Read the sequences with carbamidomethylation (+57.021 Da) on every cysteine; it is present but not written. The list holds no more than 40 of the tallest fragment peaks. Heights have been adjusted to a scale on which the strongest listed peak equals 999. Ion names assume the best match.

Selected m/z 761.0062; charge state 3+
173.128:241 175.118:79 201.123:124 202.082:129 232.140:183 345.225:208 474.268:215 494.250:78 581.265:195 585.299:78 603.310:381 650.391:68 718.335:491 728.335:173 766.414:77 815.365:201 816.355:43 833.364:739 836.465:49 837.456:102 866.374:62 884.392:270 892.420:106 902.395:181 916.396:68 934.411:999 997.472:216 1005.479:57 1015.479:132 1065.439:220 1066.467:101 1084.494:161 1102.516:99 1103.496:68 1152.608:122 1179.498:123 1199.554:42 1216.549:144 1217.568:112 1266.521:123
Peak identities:
| m/z | ion |
|---|---|
| 175.118 | y1 +R |
| 232.140 | y2 +G |
| 345.225 | y3 +I |
| 474.268 | y4 +E |
| 603.310 | y5 +E |
| 718.335 | y6 +D |
| 833.364 | y7 +D |
| 934.411 | y8 +T |
| 1065.439 | y9 +M |
| 1179.498 | y10 +N |
| 1266.521 | y11 +S |
| 201.123 | b2 +SL |
| 581.265 | b5 +NEH |
| 728.335 | b6 +F |
| 815.365 | b7 +S |
| 902.395 | b8 +S |
| 1015.479 | b9 +I |
| 1102.516 | b10 +S |
| 1216.549 | b11 +N |
| 585.299 | y5-H2O |
| 916.396 | y8-H2O |
| 884.392 | b8-H2O |
| 997.472 | b9-H2O |
| 1084.494 | b10-H2O |
| 173.128 | a2 |
| 202.082 | internal SN |
Shortlist:
1) SLNEHFSSISNMTDDEEIGR [firm]
Molecular formula: C93H145N27O38S
Theoretical neutral mass: 2279.9965 Da
Matched intensity: 85%
Backbone bonds with an ion: 16 of 19
From protein: Type I restriction enzyme endonuclease subunit (hsdR, Q6MH63)
Organism: Bdellovibrio bacteriovorus
Measured neutral mass: 2279.997 Da
Stretches of unproven order: S1-L2, N3-H5

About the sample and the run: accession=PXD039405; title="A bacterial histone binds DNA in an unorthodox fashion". Experimental condition: organism: Bdellovibrio bacteriovorus; material: cells; extract: whole cell extract; method: Q Exactive, HCD, 120 min gradient. Protease: trypsin. Fragmentation mode: HCD.